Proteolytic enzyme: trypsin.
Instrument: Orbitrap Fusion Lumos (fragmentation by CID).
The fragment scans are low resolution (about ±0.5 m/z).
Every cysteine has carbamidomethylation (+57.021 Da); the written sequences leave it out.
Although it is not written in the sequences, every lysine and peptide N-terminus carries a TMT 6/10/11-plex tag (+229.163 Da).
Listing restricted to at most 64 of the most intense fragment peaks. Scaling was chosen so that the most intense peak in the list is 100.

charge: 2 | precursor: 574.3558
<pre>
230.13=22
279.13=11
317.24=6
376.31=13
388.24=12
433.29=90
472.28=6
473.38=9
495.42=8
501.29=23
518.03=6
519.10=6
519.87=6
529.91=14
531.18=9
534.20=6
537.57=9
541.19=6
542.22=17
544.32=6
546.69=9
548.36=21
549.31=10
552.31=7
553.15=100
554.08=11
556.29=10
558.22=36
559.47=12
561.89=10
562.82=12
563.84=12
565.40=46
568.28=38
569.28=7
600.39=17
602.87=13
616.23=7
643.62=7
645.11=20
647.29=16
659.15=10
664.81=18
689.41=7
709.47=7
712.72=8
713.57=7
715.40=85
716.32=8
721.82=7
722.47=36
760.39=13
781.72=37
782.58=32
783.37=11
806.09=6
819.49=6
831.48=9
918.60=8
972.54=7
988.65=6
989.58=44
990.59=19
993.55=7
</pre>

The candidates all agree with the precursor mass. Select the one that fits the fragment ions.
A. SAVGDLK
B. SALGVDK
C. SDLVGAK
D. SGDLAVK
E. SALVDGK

Best fit: E
b and y ions matched: 7 for A, 8 for B, 4 for C, 6 for D and 11 for E.

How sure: 99%
Ions assigned:
ion	m/z
b1	317.24
y1	376.31
b2	388.24
y2	433.29
a3	473.38
b3	501.29
y3	548.36
prec-H2O^2	565.40
b4	600.39
y4	647.29
b5	715.40
b5 isotope	716.32
y5	760.39
y6	831.48